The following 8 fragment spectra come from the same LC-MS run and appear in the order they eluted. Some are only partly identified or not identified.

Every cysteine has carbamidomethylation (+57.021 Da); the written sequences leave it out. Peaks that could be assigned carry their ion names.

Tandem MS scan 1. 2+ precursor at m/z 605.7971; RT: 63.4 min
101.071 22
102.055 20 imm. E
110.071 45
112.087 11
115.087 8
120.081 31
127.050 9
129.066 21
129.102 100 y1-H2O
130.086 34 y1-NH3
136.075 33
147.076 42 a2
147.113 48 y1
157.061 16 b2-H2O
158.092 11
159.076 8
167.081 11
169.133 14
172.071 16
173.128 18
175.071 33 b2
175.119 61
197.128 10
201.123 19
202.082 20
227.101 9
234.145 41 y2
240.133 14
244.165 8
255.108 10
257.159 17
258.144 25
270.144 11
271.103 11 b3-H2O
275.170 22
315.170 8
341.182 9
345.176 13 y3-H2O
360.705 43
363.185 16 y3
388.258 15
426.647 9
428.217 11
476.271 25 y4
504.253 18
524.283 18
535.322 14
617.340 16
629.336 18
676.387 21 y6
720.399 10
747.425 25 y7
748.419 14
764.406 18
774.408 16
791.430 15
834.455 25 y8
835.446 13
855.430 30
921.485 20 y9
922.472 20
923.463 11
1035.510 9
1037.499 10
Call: SSNSSASILESK selected as M+1 [favoured, 65%]; or SSN[+0.9840]SSASILESK [outside chance, 25%]
Deamidation and a 13C precursor both add about 1 Da.
Precursor neutral mass: 1209.580 Da (M+1 peak)

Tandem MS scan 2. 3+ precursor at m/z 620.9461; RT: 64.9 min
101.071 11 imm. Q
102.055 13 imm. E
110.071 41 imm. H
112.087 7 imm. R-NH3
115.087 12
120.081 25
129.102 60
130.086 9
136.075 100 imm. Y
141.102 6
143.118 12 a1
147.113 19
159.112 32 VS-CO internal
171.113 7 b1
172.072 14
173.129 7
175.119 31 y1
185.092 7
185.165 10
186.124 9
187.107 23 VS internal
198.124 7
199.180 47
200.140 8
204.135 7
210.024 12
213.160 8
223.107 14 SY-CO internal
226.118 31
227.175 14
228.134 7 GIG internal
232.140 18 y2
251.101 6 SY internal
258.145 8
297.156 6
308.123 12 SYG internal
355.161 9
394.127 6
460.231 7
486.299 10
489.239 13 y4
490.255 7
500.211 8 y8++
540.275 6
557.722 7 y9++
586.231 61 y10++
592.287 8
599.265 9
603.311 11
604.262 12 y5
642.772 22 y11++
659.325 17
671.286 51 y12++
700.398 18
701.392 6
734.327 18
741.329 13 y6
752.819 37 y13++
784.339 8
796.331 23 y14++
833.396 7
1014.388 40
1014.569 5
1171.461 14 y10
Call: [+42.0106]-KVSYGIGDEEHDQEGR [probable, 90%]
Precursor error: -6.5 ppm
Bond coverage: 13 of 15
Precursor neutral mass: 1859.816 Da
Order not fixed by the main ion series: Q13-E14

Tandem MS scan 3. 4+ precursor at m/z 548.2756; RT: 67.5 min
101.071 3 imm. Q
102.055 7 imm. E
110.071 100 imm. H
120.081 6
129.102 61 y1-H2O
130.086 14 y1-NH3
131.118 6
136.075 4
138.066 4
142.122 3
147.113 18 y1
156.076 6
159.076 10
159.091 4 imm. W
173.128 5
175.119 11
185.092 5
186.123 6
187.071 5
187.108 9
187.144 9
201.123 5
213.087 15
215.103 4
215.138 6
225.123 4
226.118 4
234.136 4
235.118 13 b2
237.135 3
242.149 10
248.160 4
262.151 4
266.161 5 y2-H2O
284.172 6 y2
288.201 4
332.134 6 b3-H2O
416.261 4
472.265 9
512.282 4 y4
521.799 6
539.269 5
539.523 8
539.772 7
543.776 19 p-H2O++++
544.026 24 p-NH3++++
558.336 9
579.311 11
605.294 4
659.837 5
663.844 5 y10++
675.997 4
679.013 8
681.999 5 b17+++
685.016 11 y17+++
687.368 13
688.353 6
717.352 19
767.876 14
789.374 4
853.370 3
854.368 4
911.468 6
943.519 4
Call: HPDLGTDKDKEQWKEVHK [probable, 90%]; or ESKEEETSIDVAGKPNEVTK [outside chance, 10%]
The evidence is split between these peptides.
Precursor error: -6.0 ppm
Bond coverage: 6 of 17
Precursor neutral mass: 2189.073 Da
Order not fixed by the main ion series: D3-K8, D9-K14, E15-V16

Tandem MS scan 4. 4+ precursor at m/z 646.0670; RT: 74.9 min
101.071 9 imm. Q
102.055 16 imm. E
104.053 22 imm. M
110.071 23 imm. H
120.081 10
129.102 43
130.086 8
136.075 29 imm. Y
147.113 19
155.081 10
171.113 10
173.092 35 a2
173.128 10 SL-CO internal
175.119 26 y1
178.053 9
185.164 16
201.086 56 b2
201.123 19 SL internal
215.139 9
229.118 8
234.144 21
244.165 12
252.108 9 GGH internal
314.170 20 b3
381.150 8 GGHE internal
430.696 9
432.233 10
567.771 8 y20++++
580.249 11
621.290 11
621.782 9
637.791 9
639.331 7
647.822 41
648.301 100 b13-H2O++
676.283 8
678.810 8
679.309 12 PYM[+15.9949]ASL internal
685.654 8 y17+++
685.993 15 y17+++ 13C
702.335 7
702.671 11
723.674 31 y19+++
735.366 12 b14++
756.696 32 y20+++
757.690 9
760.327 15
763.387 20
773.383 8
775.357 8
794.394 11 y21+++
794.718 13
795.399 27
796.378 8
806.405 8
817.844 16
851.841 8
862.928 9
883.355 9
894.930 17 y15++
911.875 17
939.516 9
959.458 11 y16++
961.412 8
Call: AEIVGGHEAQPHSRPYM[+15.9949]ASLQMR [uncertain, 60%]; or AEIVGGHEAQPHSRPYMASLQM[+15.9949]R [outside chance, 25%]
The site of the modification is ambiguous.
Precursor neutral mass: 2580.239 Da

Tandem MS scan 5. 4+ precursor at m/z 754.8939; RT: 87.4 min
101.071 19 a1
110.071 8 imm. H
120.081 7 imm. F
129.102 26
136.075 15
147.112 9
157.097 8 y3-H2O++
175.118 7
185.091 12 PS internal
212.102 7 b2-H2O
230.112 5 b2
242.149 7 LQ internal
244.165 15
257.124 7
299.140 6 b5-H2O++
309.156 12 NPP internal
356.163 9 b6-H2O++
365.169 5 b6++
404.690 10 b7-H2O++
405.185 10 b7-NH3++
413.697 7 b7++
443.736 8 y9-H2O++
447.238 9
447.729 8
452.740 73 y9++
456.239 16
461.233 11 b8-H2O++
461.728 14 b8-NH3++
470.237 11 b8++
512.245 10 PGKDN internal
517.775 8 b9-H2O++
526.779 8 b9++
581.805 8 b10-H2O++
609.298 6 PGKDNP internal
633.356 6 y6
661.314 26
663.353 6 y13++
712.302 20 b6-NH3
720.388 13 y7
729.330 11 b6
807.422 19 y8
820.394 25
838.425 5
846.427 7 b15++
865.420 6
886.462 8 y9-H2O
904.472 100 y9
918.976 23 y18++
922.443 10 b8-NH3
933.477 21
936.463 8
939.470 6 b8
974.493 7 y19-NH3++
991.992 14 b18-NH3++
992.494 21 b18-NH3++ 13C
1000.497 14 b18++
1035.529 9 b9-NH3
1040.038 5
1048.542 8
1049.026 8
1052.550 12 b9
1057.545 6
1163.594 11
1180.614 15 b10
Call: QTFTHNPLLQPGKDNPPNIPSSSSKPKS [probable, 90%]
Precursor error: +1.7 ppm
Bond coverage: 12 of 27
Precursor neutral mass: 3015.546 Da
Order not fixed by the main ion series: Q1-T2, F3-N6, P11-N15, P16-N18, S23-S28

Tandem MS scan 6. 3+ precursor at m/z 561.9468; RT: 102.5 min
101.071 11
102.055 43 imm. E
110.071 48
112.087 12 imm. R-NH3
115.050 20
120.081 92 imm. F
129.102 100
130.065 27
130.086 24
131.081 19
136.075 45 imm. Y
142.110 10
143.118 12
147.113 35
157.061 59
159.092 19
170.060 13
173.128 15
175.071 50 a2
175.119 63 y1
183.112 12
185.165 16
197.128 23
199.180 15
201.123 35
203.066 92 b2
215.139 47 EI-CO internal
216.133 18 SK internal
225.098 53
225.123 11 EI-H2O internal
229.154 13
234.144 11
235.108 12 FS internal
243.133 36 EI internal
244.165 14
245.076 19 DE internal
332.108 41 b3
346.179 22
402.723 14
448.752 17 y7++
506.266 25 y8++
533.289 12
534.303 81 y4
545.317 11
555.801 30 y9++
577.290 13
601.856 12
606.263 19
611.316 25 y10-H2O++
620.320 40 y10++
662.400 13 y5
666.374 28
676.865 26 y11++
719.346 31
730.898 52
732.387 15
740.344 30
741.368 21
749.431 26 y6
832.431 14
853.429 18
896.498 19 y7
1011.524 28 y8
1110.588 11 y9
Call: SDEIEVDFSKPYVR [secure, 99%]
Precursor error: +2.0 ppm
Bond coverage: 10 of 13
Precursor neutral mass: 1682.819 Da
Order not fixed by the main ion series: S1-D2, P11-V13

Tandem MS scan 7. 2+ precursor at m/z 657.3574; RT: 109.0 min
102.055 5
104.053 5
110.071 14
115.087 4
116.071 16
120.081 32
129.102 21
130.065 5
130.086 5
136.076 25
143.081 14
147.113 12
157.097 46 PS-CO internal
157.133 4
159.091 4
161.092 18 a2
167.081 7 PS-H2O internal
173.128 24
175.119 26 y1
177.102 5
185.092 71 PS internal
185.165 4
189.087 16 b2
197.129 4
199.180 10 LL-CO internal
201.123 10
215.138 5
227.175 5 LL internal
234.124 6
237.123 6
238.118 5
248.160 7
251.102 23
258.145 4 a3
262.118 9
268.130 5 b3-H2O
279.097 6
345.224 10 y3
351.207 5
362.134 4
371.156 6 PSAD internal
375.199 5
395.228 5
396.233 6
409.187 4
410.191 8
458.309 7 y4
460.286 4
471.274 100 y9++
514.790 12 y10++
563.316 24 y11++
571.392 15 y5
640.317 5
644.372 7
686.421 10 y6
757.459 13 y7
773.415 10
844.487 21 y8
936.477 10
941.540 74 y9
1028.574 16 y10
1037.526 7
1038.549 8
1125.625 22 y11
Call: STPSPSADLLGLR [secure, 99%]
Precursor error: +1.2 ppm
Bond coverage: 10 of 12
Precursor neutral mass: 1312.700 Da
Order not fixed by the main ion series: S1-T2, G11-L12

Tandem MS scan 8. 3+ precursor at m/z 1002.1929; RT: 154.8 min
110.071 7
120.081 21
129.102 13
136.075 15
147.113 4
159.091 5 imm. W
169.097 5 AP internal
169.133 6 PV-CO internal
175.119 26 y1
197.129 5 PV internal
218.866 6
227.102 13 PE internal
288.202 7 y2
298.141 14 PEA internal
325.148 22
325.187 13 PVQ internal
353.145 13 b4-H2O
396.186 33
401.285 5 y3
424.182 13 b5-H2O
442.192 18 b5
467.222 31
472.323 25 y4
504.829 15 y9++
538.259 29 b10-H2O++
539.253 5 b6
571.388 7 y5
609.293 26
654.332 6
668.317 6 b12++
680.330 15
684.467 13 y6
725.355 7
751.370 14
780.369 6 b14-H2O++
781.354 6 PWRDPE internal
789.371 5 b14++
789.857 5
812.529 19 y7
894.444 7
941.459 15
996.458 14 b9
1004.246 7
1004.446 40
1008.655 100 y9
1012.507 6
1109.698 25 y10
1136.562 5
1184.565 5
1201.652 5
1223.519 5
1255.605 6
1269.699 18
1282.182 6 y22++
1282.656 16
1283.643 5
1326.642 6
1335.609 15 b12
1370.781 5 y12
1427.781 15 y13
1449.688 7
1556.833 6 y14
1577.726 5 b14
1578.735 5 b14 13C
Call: SGPEAPWRDPELLEGTCTPVQLVALIR [secure, 99%]
Precursor error: +2.7 ppm
Bond coverage: 16 of 26
Precursor neutral mass: 3003.557 Da
Order not fixed by the main ion series: S1-A5, W7-D9, P10-L12, T16-C17, P19-V20

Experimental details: The sample was taken from Homo sapiens. Recorded for this sample: strain: primary erythroid progenitor (CFU-E) cells; material: whole cell lysate; clinical group: healthy donor; treatment: unstimulated, growth factor deprived; method: label-free LC-MS/MS, Q Exactive. The method of fragmentation was HCD.